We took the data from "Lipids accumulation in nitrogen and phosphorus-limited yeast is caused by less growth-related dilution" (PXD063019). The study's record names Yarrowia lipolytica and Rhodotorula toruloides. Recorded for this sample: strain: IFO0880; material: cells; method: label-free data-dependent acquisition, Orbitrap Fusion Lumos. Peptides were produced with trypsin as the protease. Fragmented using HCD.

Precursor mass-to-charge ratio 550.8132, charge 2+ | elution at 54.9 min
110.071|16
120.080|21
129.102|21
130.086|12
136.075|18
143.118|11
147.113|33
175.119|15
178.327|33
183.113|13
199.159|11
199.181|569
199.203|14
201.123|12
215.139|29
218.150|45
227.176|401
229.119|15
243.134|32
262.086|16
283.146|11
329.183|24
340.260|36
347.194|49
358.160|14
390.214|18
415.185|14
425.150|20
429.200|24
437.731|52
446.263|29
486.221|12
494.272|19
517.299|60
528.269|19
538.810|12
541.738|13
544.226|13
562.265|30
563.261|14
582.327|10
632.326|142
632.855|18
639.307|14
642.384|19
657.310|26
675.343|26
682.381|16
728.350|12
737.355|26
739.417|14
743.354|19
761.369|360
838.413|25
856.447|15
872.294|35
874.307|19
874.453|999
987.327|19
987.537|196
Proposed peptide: ILLEDAVEAK
Confidence: near certain
Mods: none
Observed mass: 1099.612 Da
Specificity: one end was not made by the enzyme
Order not shown by the fragments: none
Identified fragments: y8 874.453 | a2 199.181 | b2 227.176 | y7 761.369 | y9 987.537 | y6 632.326 | y5 517.299 | y8++ 437.731 | y3 347.194 | y2 218.150 | b3 340.260 | y1 147.113 | internal LE 243.134 | internal LE-CO 215.139 | y4 446.263 | internal LEDA 429.200 | y3-H2O 329.183 | y1-H2O 129.102 | y7-H2O 743.354 | y9++ 494.272 | internal VE 229.119 | y8-H2O 856.447 | internal LED 358.160 | internal EDAV 415.185 | y2-NH3 201.123 | y1-NH3 130.086